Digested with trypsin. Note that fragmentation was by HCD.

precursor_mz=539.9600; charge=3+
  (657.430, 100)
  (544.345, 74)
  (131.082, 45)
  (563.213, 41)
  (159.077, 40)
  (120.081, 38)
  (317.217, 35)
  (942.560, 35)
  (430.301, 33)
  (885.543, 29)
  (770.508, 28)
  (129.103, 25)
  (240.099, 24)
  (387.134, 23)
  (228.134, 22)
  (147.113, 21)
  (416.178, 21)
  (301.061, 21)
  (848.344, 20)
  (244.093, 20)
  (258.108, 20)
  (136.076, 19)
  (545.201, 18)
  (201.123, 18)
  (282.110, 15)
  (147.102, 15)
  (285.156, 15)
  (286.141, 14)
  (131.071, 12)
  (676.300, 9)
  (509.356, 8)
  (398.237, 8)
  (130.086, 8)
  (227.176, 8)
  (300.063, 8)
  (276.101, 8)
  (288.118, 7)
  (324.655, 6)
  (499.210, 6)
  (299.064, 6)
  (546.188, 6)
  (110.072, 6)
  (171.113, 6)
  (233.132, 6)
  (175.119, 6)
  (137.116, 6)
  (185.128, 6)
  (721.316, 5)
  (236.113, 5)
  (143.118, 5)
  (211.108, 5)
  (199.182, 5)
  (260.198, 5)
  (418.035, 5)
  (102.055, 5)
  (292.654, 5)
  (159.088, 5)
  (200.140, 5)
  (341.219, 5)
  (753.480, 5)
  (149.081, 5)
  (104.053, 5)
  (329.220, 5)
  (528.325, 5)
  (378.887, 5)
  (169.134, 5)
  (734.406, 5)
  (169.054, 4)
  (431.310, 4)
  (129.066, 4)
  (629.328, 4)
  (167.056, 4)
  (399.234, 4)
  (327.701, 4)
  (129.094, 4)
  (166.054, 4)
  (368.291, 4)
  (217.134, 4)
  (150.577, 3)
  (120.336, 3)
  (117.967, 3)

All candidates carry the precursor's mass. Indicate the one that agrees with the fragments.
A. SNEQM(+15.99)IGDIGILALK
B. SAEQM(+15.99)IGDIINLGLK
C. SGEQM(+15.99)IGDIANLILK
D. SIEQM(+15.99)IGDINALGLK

Answer: B

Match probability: 90%
Fragment matches:
147.11	y1+ +K
260.20	y2+ +L
317.22	y3+ +G
430.30	y4+ +L
544.35	y5+ +N
657.43	y6+ +I
329.22	y6++
770.51	y7+ +I
885.54	y8+ +D
942.56	y9+ +G
528.33	y10++ +I
159.08	b2+ +SA
288.12	b3+ +E
416.18	b4+ +Q
563.21	b5+ +M(+15.99)
676.30	b6+ +I
848.34	b8+ +GD
129.10	y1-H2O+
130.09	y1-NH3+
753.48	y7-NH3+
545.20	b5-H2O+
546.19	b5-NH3+
131.08	a2+
143.12	IG-CO internal
171.11	IG internal
199.18	II-CO internal
200.14	IN-CO internal
227.18	II internal
228.13	IN internal
240.10	EQ-H2O internal
258.11	EQ internal
276.10	QM(+15.99) internal
285.16	NLG internal
286.14	IGD internal
341.22	IIN internal
398.24	INLG internal
102.06	imm. E
104.05	imm. M